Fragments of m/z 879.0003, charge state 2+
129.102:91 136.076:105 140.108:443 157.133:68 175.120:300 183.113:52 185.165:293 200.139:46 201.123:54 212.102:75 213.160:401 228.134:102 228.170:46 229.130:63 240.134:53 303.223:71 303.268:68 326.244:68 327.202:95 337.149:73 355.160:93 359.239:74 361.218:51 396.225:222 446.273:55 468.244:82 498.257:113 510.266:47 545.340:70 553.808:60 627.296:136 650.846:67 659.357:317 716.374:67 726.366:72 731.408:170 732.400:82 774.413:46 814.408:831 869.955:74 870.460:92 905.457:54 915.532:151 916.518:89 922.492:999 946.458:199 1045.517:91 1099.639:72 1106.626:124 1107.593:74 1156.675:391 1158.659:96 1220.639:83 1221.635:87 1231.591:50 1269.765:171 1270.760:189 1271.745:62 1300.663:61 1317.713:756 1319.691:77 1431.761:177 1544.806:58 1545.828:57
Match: IVLNPNK(+56.03)PVVEWHR, probability 90%
Modified residues: propionylation on K7 | Backbone bonds with an ion: 10 of 13 | Taxon: Homo sapiens | Stretches of unproven order: I1-V2, P8-V9, W12-H13
Assigned peaks: 175.120 = y1 +R, 498.257 = y3 +WH, 627.296 = y4 +E, 726.366 = y5 +V, 922.492 = y7 +PV, 1106.626 = y8 +K(+56.03), 553.808 = y8 2+, 1220.639 = y9 +N, 1317.713 = y10 +P, 659.357 = y10 2+, 1431.761 = y11 +N, 716.374 = y11 2+, 1544.806 = y12 +L, 213.160 = b2 +IV, 326.244 = b3 +L, 905.457 = y7-NH3, 1300.663 = y10-NH3, 650.846 = y10-NH3 2+, 915.532 = b8-NH3, 185.165 = a2, 200.139 = internal LN-CO, 212.102 = internal NP, 228.134 = internal LN, 327.202 = internal VLN, 396.225 = internal PNK(+56.03), 510.266 = internal NPNK(+56.03), 1221.635 = y9 M+1

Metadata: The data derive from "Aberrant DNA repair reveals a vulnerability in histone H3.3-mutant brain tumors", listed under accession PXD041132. Derived from Homo sapiens. Sample conditions: strain: U2OS; material: cells (histone gel bands from total extract). The proteins underwent trypsin digestion. Measured on Q Exactive HF (HCD).